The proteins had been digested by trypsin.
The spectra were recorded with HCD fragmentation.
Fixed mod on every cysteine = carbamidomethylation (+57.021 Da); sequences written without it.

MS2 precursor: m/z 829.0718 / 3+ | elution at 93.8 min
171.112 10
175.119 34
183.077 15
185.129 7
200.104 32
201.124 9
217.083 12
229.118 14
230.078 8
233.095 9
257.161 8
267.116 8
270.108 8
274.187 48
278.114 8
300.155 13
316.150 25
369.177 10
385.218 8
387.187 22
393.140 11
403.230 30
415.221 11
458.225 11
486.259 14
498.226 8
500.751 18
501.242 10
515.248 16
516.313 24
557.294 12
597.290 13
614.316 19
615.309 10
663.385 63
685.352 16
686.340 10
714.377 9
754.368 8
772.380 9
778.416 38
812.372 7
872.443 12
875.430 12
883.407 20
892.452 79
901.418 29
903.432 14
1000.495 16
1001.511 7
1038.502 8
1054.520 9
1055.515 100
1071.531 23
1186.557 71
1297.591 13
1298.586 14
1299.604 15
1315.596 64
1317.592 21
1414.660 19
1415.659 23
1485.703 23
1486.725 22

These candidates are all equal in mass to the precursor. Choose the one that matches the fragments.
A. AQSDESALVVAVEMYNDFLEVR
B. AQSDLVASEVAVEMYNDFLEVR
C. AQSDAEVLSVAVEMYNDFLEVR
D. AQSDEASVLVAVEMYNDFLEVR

Answer: B, AQSDLVASEVAVEMYNDFLEVR. The b and y ion matches total 16 for A, 20 for B, 16 for C and 16 for D.

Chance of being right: 99%
Fragment assignments:
* 171.112 = int VA
* 175.119 = y1
* 183.077 = b2-NH3
* 200.104 = b2
* 201.124 = int DL-CO
* 217.083 = int SE
* 229.118 = int DL
* 230.078 = int ND
* 257.161 = y2-NH3
* 270.108 = b3-NH3
* 274.187 = y2
* 278.114 = int YN
* 300.155 = int EVA
* 316.150 = int SDL
* 385.218 = y3-H2O
* 387.187 = int VASE
* 393.140 = int YND
* 403.230 = y3
* 415.221 = int SDLV
* 498.226 = b5-NH3
* 515.248 = b5
* 516.313 = y4
* 597.290 = b6-NH3
* 614.316 = b6
* 663.385 = y5
* 685.352 = b7
* 754.368 = b8-H2O
* 772.380 = b8
* 778.416 = y6
* 875.430 = y7-NH3
* 883.407 = b9-H2O
* 892.452 = y7
* 901.418 = b9
* 1000.495 = b10
* 1038.502 = y8-NH3
* 1055.515 = y8
* 1071.531 = b11
* 1186.557 = y9
* 1297.591 = y10-H2O
* 1298.586 = y10-NH3
* 1315.596 = y10
* 1414.660 = y11
* 1415.659 = y11+i
* 1485.703 = y12